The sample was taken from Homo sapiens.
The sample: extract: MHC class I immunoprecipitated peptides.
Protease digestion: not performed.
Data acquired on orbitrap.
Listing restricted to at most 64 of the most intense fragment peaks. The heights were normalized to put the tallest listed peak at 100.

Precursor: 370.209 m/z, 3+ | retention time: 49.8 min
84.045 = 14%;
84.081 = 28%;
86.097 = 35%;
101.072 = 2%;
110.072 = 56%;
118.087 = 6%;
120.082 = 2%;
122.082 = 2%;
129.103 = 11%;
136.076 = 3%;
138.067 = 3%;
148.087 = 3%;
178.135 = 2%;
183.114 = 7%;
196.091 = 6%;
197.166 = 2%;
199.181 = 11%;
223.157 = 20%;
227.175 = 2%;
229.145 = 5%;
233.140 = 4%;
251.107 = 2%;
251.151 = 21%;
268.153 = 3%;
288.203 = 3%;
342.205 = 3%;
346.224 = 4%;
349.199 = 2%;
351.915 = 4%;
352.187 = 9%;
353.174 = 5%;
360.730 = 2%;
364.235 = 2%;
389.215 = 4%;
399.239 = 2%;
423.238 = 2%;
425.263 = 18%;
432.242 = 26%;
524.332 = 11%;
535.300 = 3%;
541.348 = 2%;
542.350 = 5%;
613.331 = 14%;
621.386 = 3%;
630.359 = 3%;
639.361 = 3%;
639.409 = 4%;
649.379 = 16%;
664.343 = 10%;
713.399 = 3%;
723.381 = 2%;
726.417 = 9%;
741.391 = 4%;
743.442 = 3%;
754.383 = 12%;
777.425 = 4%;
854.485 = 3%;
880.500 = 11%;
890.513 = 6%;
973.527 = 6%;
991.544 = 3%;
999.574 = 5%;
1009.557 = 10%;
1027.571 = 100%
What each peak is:
mz,ion
118.087,y(1) +V
251.151,b(2) +HL
364.235,b(3) +L
649.379,b(5) +ER
432.242,b(7) 2+ +VD
991.544,b(8) +Q
233.140,b(2)-H2O
346.224,b(3)-H2O
423.238,b(7)-H2O 2+
973.527,b(8)-H2O
223.157,a(2)
621.386,a(5)
399.239,int(LER)
84.045,immonium E-H2O
86.097,immonium L/I
101.072,immonium Q
110.072,immonium H
Putative peptide: HLLERVDQV
ID confidence: high, 99%
Other contenders: none in contention
PTMs: none | Elemental formula: C48H81N15O15 | Calculated monoisotopic mass: 1107.6037 Da | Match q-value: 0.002 | Organism: Homo sapiens | Stretches of unproven order: H1-L2, E4-R5, V6-D7
Likely co-fragmented peptide: KLIDDVHRL (3+, m/z 370.22): y(2) 288.203, y(3) 425.263, y(4) 524.332, y(5) 639.361, y(6) 754.383